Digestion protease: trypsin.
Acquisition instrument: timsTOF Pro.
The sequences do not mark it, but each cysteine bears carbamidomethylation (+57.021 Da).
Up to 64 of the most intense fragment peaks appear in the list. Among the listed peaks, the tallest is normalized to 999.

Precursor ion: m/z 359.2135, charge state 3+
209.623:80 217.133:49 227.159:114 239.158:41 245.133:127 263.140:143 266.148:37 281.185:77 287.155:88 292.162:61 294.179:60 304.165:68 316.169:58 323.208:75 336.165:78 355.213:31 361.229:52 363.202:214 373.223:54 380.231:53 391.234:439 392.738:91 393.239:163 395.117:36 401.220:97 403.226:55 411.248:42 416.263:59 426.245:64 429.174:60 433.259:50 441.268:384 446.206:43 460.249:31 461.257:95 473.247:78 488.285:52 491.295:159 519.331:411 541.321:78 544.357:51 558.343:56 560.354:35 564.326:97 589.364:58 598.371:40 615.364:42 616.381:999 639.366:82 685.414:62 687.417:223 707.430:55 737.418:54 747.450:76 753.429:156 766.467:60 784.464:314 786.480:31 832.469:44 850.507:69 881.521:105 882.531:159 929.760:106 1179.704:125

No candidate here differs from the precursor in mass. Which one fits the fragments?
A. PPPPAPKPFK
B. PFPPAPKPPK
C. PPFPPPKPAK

(A)
Count of matched b and y ions: 12 for A, 3 for B and 2 for C.

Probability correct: 0.99
Fragment ions: {"PPA internal": 266.15, "b3": 292.16, "y2": 294.18, "PKP internal": 323.21, "PPPA internal": 363.20, "y3-H2O": 373.22, "y3": 391.23, "y7 2+": 392.74, "y8 2+": 441.27, "b5": 460.25, "PPAPK internal": 491.30, "y4": 519.33, "y5": 616.38, "b7": 685.41, "y6": 687.42, "y7": 784.46, "y8": 881.52}